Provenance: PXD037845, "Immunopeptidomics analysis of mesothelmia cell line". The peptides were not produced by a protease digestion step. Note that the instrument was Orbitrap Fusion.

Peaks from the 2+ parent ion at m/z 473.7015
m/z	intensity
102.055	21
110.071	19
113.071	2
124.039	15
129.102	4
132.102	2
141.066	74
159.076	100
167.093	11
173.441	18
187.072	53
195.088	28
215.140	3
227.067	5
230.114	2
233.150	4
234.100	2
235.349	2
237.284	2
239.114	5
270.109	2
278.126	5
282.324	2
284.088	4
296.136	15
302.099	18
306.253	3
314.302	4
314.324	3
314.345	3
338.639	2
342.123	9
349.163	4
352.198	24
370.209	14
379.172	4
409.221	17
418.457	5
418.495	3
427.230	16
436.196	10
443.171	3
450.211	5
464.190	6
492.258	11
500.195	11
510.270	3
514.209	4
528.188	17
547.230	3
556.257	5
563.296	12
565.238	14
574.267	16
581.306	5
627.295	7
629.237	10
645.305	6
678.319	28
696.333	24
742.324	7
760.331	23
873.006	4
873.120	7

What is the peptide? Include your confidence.
GEDAM(+15.99)GHTI (99%)

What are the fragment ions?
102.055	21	immonium E
110.071	19	immonium H
113.071	2	unknown
124.039	15	unknown
129.102	4	unknown
132.102	2	y1
141.066	74	unknown
159.076	100	a2
167.093	11	internal GH-CO
173.441	18	unknown
187.072	53	b2
195.088	28	internal GH
215.140	3	y2-H2O
227.067	5	unknown
230.114	2	unknown
233.150	4	y2
234.100	2	unknown
235.349	2	unknown
237.284	2	unknown
239.114	5	internal HT
270.109	2	unknown
278.126	5	internal GHT-H2O
282.324	2	unknown
284.088	4	b3-H2O
296.136	15	internal GHT
302.099	18	b3
306.253	3	unknown
314.302	4	unknown
314.324	3	unknown
314.345	3	unknown
338.639	2	unknown
342.123	9	internal M(+15.99)GH
349.163	4	unknown
352.198	24	y3-H2O
370.209	14	y3
379.172	4	unknown
409.221	17	y4-H2O
418.457	5	unknown
418.495	3	unknown
427.230	16	y4
436.196	10	unknown
443.171	3	internal M(+15.99)GHT
450.211	5	unknown
464.190	6	unknown
492.258	11	unknown
500.195	11	unknown
510.270	3	y5-CH4SO
514.209	4	unknown
528.188	17	unknown
547.230	3	unknown
556.257	5	y5-H2O
563.296	12	unknown
565.238	14	unknown
574.267	16	y5
581.306	5	y6-CH4SO
627.295	7	y6-H2O
629.237	10	unknown
645.305	6	y6
678.319	28	unknown
696.333	24	y7-CH4SO
742.324	7	y7-H2O
760.331	23	y7
873.006	4	unknown
873.120	7	unknown

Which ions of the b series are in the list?
b2 and b3.